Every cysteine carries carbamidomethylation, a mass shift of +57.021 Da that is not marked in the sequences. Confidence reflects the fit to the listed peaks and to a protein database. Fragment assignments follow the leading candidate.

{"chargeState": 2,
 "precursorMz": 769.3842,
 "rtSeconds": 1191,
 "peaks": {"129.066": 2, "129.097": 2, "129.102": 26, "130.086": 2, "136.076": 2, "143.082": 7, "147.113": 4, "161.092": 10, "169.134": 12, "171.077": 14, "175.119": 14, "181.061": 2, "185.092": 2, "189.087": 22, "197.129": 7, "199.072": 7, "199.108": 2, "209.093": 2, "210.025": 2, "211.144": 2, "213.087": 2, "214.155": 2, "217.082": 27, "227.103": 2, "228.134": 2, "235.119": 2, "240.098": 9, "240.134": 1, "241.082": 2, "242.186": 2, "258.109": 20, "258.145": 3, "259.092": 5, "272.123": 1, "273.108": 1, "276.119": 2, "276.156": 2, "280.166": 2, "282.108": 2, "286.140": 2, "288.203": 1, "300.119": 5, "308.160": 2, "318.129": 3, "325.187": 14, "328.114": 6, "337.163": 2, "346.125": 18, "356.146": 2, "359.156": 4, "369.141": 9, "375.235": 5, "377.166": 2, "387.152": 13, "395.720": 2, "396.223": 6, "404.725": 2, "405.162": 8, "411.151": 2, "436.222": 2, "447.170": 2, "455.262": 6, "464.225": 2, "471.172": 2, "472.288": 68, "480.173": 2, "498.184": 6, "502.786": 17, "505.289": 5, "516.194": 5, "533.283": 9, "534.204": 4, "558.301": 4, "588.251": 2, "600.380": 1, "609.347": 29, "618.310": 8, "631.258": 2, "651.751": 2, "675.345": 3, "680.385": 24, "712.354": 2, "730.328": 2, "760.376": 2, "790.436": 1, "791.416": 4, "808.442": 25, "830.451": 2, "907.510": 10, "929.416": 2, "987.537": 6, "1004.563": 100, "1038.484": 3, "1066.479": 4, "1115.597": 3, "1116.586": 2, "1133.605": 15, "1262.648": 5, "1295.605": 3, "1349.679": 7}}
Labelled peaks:
175.119	y1
288.203	y2
375.235	y3
472.288	y4
609.347	y5
680.385	y6
808.442	y7
404.725	y7^2
907.510	y8
1004.563	y9
502.786	y9^2
1133.605	y10
1262.648	y11
1349.679	y12
675.345	y12^2
189.087	b2
276.119	b3
405.162	b4
534.204	b5
631.258	b6
730.328	b7
929.416	b9
1066.479	b10
455.262	y4-17
790.436	y7-18
791.416	y7-17
395.720	y7-18^2
987.537	y9-17
1115.597	y10-18
1116.586	y10-17
558.301	y10-18^2
171.077	b2-18
258.109	b3-18
387.152	b4-18
516.194	b5-18
161.092	a2
377.166	a4
1038.484	a10
760.376	precursor-18^2
169.134	int. PV-28
185.092	int. PS
197.129	int. PV
199.072	int. SE-18
199.108	int. EP-28
209.093	int. EP-18
217.082	int. SE
227.103	int. EP
228.134	int. VQ
235.119	int. HP
241.082	int. EE-18
259.092	int. EE
300.119	int. TSE-18
318.129	int. TSE
325.187	int. PVQ
328.114	int. SEE-18
337.163	int. QAH
346.125	int. SEE
356.146	int. EEP
396.223	int. PVQA
447.170	int. TSEE
533.283	int. PVQAH
Top hit: STSEEPVQAHPSIR
Confidence in the match: 0.99
PTMs: none; Elemental formula: C64H104N20O24; Calculated monoisotopic mass: 1536.7532 Da; Error: +0.4 ppm; Matched intensity: 82%; Cleavages seen: 12 of 13; Residues whose order the peaks leave open: S1-T2

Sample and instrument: The protease used was trypsin. Acquisition details: instrument Orbitrap Fusion Lumos, fragmentation HCD.